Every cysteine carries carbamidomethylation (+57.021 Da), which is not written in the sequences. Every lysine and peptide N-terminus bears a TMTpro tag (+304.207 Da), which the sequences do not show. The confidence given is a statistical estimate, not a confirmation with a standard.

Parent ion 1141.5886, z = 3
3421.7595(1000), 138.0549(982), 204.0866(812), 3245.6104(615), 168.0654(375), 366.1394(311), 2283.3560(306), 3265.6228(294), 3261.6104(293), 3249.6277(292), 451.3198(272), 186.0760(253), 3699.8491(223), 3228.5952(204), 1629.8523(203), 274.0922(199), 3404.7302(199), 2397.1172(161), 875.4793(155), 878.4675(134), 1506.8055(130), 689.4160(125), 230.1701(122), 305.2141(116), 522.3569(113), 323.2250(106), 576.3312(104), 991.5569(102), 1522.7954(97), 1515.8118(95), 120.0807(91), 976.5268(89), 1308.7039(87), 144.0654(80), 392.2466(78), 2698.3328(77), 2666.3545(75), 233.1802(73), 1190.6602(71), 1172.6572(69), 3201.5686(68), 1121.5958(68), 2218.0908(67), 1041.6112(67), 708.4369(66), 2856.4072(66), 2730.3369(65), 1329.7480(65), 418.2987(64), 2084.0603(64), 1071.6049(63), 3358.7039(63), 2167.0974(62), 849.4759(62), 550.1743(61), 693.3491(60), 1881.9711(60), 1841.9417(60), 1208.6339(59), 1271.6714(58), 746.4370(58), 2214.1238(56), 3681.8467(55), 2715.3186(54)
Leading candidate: SGPFGQIFRP[Oxidation]DNFVFGQSGAGNNWAK (very low)
Observed mass: 3421.744 Da
Fragment assignments: 120.0807 F immonium, 305.2141 whole tag, 392.2466 b1+, 451.3198 y1+, 522.3569 y2+, 708.4369 y3+, 878.4675 b6+, 991.5569 b7+, 1121.5958 y8+, 1208.6339 y9+, 1522.7954 b11+, 2715.3186 b23+

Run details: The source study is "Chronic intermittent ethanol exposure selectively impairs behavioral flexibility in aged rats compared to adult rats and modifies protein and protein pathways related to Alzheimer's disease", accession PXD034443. The sample derives from Rattus norvegicus. Sample details: material: hippocampus; time: aged (70 weeks old at start); tmt mix: ethanol gavage and water gavage rats; fraction: 22. Protease used: trypsin. Run on Q Exactive HF.